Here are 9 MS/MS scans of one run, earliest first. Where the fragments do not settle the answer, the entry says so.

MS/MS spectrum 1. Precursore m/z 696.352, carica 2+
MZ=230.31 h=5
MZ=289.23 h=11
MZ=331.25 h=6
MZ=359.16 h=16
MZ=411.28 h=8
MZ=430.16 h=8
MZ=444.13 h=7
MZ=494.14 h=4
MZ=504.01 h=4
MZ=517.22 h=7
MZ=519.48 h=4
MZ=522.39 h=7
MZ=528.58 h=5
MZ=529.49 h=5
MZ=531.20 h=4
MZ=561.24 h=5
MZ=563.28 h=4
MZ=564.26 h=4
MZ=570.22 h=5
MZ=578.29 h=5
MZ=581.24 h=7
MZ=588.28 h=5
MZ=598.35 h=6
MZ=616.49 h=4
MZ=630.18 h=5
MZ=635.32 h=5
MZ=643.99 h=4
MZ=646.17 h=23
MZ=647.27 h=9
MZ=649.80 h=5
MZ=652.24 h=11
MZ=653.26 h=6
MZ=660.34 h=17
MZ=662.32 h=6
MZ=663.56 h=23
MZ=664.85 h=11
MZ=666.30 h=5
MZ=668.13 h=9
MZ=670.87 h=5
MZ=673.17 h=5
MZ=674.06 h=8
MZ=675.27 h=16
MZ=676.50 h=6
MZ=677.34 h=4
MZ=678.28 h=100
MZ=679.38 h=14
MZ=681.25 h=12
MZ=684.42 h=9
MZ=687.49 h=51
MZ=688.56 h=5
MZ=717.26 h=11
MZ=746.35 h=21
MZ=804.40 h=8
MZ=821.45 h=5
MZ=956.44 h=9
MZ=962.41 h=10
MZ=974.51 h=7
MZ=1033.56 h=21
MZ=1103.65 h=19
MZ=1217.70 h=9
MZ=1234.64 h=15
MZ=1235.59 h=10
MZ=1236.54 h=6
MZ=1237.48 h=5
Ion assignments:
y2	289.23
a1	331.25
b1	359.16
b2	430.16
b3	517.22
y4-H2O	570.22
y4	588.28
b4	646.17
b4+i	647.27
y5	675.27
prec-H2O^2	687.49
b5	717.26
y6	746.35
b6	804.40
b7-H2O	956.44
y8	962.41
b7	974.51
y9	1033.56
b8	1103.65
b9	1217.70
Candidate peptides: {"[TMT6plex]-EASEASK[Acetyl]ENR": "99%"}
Modified residues: a TMT 6/10/11-plex tag on the N-terminus and acetylation on K7
Calculated mass: 1390.6891 Da
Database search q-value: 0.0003
Protein match: La-related protein 7 (LARP7, Q4G0J3)
Position in protein: 323-332
Taxon: Homo sapiens
Precursor neutral mass: 1390.689 Da

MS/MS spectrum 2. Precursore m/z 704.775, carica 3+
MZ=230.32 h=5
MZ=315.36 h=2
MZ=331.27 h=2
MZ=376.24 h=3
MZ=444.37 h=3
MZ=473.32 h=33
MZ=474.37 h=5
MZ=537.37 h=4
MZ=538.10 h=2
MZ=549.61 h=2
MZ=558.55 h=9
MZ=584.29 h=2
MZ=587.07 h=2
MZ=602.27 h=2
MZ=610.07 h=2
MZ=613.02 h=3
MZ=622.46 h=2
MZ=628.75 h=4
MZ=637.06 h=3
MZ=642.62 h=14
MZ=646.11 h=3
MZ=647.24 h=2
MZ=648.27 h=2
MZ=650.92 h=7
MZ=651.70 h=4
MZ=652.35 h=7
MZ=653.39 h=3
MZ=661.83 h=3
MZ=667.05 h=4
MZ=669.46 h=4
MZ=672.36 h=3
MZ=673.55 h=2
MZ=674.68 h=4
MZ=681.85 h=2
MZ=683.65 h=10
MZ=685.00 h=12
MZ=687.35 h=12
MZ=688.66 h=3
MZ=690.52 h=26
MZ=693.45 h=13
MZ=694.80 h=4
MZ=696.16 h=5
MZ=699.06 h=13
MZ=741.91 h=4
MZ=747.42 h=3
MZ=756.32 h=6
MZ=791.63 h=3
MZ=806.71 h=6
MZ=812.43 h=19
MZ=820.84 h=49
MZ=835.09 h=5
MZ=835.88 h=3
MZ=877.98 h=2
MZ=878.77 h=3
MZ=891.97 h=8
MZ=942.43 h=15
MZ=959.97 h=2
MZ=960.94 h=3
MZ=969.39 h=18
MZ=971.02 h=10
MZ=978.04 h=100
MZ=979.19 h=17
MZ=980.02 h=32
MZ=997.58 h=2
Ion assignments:
b1	331.27
y1	376.24
b2	444.37
y2	473.32
y2+i	474.37
b6^2	558.55
b7^2	587.07
y9^2	613.02
b8^2	650.92
b9-H2O^2	690.52
prec-H2O^3	699.06
y10^2	791.63
y5	812.43
b11^2	820.84
y11^2	835.09
y7	997.58
Candidate peptides: {"[TMT6plex]-TISK[TMT6plex]ARGQPLEPK[TMT6plex]": "99%"}
Modified residues: a TMT 6/10/11-plex tag on the N-terminus, a TMT 6/10/11-plex tag on K4 and a TMT 6/10/11-plex tag on K13
Calculated mass: 2111.3035 Da
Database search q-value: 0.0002
Precursor neutral mass: 2111.303 Da

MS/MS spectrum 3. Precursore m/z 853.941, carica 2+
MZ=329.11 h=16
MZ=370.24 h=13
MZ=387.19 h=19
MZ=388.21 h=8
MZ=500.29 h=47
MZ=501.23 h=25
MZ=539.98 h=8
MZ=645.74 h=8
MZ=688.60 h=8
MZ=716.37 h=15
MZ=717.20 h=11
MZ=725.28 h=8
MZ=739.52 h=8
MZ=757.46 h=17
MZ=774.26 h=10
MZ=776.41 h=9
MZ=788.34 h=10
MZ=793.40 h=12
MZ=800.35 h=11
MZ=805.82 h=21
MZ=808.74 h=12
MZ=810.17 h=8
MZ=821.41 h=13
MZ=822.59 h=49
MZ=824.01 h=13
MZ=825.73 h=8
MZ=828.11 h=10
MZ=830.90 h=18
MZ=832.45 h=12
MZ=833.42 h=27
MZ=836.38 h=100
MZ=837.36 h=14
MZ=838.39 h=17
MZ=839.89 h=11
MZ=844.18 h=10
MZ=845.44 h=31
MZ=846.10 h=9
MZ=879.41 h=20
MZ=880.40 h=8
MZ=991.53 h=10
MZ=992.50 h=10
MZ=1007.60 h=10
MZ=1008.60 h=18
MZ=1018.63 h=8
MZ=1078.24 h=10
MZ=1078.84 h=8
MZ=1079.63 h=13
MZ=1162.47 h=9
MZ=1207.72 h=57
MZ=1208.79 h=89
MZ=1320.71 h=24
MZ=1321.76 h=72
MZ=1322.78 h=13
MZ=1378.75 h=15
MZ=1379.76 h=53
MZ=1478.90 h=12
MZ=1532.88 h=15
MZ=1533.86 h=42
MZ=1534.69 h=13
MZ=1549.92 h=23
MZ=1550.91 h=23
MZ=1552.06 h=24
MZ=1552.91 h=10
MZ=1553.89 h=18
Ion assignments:
b1	329.11
y3-NH3	370.24
y3	387.19
y4	500.29
b7^2	539.98
b4	716.37
b5	879.41
b5+i	880.40
y8	991.53
b6	1007.60
b7	1078.84
b8	1207.72
b9	1320.71
y10	1321.76
y10+i	1322.78
y11	1378.75
b11	1532.88
Candidate peptides: {"[TMT6plex]-VGC[Carbamidomethyl]K[Acetyl]YQAEIPDR": "99%"}
Modified residues: a TMT 6/10/11-plex tag on the N-terminus, carbamidomethylation on C3 and acetylation on K4
Calculated mass: 1705.8660 Da
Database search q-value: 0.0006
Protein match: Metastasis-associated protein MTA2 (MTA2, O94776)
Position in protein: 149-160
Taxon: Homo sapiens
Precursor neutral mass: 1705.867 Da

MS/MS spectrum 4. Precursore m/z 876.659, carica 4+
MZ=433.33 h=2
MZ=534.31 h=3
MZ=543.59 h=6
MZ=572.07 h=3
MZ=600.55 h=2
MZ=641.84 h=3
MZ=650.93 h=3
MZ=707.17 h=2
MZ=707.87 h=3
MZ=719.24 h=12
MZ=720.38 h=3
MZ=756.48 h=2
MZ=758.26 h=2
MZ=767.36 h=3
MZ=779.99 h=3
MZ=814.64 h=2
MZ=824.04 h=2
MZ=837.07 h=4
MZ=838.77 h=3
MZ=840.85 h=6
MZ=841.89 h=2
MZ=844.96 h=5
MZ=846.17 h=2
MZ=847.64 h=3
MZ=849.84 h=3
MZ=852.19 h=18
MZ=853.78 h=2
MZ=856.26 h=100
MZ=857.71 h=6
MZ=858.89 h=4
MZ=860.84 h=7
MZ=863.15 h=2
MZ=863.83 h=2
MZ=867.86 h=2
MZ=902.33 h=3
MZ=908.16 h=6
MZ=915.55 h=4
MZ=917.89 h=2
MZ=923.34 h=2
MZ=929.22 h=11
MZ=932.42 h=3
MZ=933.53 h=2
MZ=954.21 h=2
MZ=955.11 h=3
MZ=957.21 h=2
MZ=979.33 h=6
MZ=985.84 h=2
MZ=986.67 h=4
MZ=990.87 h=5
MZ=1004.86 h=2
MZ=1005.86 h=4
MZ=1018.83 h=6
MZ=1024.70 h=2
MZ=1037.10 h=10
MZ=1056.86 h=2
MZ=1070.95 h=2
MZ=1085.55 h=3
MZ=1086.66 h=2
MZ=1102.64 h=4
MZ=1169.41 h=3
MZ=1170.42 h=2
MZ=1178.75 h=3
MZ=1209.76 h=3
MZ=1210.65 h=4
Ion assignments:
y3	534.31
b5	719.24
b5+i	720.38
b7	915.55
y14^2 or y23^3	929.22
y15^2	986.67
y16^2	1037.10
b8	1085.55
b8+i	1086.66
y17^2	1102.64
Candidate peptides: {"[TMT6plex]-DSESAPVK[Acetyl]GGTMTDLDEQEDESM[Oxidation]ETTGK[TMT6plex]": "80%", "[TMT6plex]-DSESAPVK[Acetyl]GGTM[Oxidation]TDLDEQEDESMETTGK[TMT6plex]": "5%"}
Same sequence; the site is what is uncertain.
Protein match: SWI/SNF complex subunit SMARCC2 (SMARCC2, Q8TAQ2)
Position in protein: 366-393
Taxon: Homo sapiens
Precursor neutral mass: 3502.607 Da

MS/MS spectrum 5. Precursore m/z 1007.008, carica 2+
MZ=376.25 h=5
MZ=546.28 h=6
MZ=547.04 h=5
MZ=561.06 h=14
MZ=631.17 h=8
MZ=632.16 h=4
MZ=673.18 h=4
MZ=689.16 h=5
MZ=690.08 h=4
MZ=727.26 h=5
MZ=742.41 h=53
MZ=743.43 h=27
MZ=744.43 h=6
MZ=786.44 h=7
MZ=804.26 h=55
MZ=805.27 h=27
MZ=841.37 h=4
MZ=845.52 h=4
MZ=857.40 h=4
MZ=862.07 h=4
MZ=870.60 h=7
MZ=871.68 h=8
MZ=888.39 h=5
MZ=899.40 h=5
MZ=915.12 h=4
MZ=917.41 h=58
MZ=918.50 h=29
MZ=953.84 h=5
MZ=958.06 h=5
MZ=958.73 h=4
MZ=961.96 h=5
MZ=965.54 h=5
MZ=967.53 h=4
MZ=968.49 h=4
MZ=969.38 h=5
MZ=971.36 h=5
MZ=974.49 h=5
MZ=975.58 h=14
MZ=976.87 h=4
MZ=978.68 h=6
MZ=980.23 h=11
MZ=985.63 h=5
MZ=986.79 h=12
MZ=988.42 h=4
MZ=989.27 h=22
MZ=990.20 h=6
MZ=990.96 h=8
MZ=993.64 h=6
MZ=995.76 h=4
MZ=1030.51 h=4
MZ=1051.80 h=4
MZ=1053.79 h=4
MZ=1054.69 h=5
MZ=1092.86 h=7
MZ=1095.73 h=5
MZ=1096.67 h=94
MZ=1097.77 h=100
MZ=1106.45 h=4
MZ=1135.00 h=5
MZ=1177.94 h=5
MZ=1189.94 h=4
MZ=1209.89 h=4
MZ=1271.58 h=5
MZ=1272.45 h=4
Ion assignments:
y1	376.25
y2	546.28
b4	561.06
b5	689.16
y4	742.41
y4+i	743.43
b6	804.26
b6+i	805.27
y5	870.60
b7-H2O	899.40
b7	917.41
b7+i	918.50
y7	1096.67
b10	1271.58
b10+i	1272.45
Candidate peptides: {"[Acetyl]-MEEEQDLPEQPVK[Acetyl]K[TMT6plex]": "95%"}
Modified residues: acetylation on the N-terminus, acetylation on K13 and a TMT 6/10/11-plex tag on K14
Calculated mass: 2011.9975 Da
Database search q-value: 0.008
Protein match: Protein phosphatase EYA3 (EYA3, Q99504)
Position in protein: 1-14
Taxon: Homo sapiens
Precursor neutral mass: 2012.001 Da

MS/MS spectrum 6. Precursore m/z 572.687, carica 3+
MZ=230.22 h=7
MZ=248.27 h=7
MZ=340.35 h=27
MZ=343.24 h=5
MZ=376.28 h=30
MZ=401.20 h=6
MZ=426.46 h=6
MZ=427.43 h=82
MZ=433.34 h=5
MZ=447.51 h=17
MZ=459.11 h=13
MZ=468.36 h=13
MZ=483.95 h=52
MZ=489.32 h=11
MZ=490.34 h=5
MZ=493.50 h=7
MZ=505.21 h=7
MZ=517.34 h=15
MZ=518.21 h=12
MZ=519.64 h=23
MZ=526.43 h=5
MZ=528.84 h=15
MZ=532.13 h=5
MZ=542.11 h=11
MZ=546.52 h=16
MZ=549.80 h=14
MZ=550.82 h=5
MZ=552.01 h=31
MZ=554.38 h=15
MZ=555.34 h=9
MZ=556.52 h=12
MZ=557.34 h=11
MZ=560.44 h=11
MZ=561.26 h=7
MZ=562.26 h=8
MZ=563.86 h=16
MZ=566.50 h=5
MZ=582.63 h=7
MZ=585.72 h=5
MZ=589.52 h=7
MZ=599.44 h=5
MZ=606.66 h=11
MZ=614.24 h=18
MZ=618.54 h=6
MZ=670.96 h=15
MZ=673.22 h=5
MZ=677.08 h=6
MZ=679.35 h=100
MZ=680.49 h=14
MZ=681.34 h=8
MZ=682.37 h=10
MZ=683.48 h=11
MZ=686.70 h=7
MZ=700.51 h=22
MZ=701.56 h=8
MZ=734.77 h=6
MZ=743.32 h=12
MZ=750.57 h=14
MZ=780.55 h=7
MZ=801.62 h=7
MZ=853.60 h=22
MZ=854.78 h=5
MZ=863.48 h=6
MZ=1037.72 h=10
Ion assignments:
y7^2	340.35
b1	343.24
b5^2	427.43
y4	468.36
b6^2	483.95
y10^2	517.34
b7^2	519.64
y7	679.35
y7+i	680.49
b4	683.48
b12^2	743.32
y8	750.57
b5	853.60
b5+i	854.78
y9	863.48
b7	1037.72
Candidate peptides: {"[TMT6plex]-LNILK[Acetyl]LAPGGHVGR": "99%"}
Modified residues: a TMT 6/10/11-plex tag on the N-terminus and acetylation on K5
Calculated mass: 1715.0409 Da
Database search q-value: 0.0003
Protein match: Large ribosomal subunit protein uL4 (RPL4, P36578)
Position in protein: 235-248
Taxon: Homo sapiens
Precursor neutral mass: 1715.039 Da

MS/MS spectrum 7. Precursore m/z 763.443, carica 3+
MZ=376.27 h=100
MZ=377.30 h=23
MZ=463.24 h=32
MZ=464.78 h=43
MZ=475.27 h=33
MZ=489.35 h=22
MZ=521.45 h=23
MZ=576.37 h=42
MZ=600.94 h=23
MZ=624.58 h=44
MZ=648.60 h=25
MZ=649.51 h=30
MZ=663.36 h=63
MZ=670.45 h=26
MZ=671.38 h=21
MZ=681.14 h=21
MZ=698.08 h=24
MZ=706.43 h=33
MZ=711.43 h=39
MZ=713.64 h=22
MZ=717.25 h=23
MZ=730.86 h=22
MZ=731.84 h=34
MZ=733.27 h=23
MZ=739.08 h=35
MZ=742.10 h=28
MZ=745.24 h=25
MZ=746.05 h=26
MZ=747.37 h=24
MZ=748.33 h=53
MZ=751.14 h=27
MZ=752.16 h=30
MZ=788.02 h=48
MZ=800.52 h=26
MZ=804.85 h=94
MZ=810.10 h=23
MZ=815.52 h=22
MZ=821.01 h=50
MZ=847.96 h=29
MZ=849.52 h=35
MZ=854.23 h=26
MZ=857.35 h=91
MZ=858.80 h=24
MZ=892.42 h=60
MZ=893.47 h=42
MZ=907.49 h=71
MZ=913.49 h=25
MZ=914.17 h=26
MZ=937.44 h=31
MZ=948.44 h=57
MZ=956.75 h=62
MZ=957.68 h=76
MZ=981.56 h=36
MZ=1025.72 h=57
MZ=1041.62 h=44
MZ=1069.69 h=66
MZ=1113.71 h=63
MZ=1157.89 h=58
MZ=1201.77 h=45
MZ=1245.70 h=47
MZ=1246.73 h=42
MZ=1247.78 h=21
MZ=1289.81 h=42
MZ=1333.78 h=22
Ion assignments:
y1	376.27
y1+i	377.30
b5^2	464.78
y2	489.35
b6^2	521.45
y3	576.37
y9^2	624.58
y4	663.36
y10^2	681.14
b9^2	713.64
y11^2	730.86
b12-H2O^2	847.96
b12^2	857.35
y14^2	948.44
b6	1041.62
Candidate peptides: {"[TMT6plex]-YHWLVLPWTSISSLK[TMT6plex]": "99%"}
Modified residues: a TMT 6/10/11-plex tag on the N-terminus and a TMT 6/10/11-plex tag on K15
Calculated mass: 2287.3135 Da
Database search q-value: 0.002
Protein match: Aprataxin (APTX, Q7Z2E3)
Position in protein: 214-228
Taxon: Homo sapiens
Precursor neutral mass: 2287.307 Da

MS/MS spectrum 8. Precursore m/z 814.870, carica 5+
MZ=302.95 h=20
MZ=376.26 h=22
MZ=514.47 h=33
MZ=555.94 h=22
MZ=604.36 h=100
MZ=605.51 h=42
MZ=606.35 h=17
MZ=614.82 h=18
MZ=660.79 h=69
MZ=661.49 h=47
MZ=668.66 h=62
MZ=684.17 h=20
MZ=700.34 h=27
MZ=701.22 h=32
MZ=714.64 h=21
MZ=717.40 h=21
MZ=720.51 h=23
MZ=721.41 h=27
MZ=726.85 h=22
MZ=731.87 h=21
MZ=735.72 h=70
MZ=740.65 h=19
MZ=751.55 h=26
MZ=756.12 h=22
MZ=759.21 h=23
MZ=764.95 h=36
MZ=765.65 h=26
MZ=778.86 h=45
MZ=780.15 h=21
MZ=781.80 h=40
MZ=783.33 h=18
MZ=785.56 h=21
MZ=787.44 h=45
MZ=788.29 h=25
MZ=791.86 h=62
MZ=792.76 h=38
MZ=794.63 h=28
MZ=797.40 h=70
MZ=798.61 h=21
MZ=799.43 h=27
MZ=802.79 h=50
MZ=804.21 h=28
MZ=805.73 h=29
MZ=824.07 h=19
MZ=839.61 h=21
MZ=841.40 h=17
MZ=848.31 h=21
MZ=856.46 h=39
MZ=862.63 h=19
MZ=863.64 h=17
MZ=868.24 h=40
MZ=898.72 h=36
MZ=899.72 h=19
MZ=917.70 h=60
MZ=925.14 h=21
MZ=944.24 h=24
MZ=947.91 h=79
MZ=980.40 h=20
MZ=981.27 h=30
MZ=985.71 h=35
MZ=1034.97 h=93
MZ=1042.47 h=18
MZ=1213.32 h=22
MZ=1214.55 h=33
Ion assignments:
y3^2	302.95
y1	376.26
a3	514.47
y3	604.36
y3+i	605.51
y11^2	717.40
b6	785.56
y18^3	787.44
y20^3	868.24
b7	898.72
b7+i	899.72
y22^3	925.14
b19^2	1034.97
b20^2	1213.32
Candidate peptides: {"[TMT6plex]-LQAAATLTEVANGIESLGVK[TMT6plex]PDLPPPPSK[Acetyl]APMK[TMT6plex]": "90%"}
Modified residues: a TMT 6/10/11-plex tag on the N-terminus, a TMT 6/10/11-plex tag on K20, acetylation on K29 and a TMT 6/10/11-plex tag on K33
Calculated mass: 4069.3106 Da
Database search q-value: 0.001
Protein match: Host cell factor 1 (HCFC1, P51610)
Position in protein: 1775-1807
Taxon: Homo sapiens
Precursor neutral mass: 4069.314 Da

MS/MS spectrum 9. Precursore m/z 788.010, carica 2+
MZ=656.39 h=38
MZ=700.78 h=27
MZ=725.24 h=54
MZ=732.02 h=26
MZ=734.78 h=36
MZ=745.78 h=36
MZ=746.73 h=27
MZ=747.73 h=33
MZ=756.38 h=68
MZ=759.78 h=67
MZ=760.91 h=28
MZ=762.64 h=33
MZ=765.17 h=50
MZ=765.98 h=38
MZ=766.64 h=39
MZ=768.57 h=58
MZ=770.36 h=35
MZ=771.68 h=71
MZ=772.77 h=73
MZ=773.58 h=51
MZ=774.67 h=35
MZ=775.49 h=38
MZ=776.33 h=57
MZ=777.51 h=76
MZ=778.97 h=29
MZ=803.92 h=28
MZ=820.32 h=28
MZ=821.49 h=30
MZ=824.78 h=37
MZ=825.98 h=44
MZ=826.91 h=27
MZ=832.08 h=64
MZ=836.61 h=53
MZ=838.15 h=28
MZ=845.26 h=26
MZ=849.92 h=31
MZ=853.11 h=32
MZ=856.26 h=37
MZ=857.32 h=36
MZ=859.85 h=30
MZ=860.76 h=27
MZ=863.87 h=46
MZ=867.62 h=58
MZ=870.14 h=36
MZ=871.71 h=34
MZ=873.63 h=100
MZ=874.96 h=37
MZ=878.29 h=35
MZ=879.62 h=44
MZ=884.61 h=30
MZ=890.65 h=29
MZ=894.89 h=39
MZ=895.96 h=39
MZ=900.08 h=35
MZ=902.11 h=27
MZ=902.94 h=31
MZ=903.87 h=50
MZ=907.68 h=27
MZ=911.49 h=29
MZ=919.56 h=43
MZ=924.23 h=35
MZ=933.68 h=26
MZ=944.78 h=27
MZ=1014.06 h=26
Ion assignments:
b4	656.39
prec-H2O^2	778.97
y5	919.56
Candidate peptides: {"[TMT6plex]-LSIIFPLWK[TMT6plex]": "90%"}
Modified residues: a TMT 6/10/11-plex tag on the N-terminus and a TMT 6/10/11-plex tag on K9
Calculated mass: 1574.0002 Da
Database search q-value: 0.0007
Protein match: Phosphatidylinositol 4-phosphate 3-kinase C2 domain-containing subunit alpha (PIK3C2A, O00443)
Position in protein: 1473-1481
Taxon: Homo sapiens
Precursor neutral mass: 1574.005 Da

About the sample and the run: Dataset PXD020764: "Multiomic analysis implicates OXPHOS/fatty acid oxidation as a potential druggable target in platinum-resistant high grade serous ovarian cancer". Sample from Homo sapiens. Cell lysates digested, acetyl-lysine peptides enriched with an antibody, TMT-10plex labelled with a pooled bridge channel, analysed by LC-MS/MS on an Orbitrap Fusion. Experimental condition: material: cells; health: high grade serous ovarian cancer; extract: acetyl-lysine peptide enrichment (acetylome); multiplexed conditions: cell line pairs (platinum-sensitive and resistant), carboplatin 8 h, 24 h or vehicle, plus bridge channel. Cleavage enzyme: trypsin. Instrument = Orbitrap Fusion; fragmentation = CID. Low-resolution MS/MS; allow 0.5 m/z on fragment masses.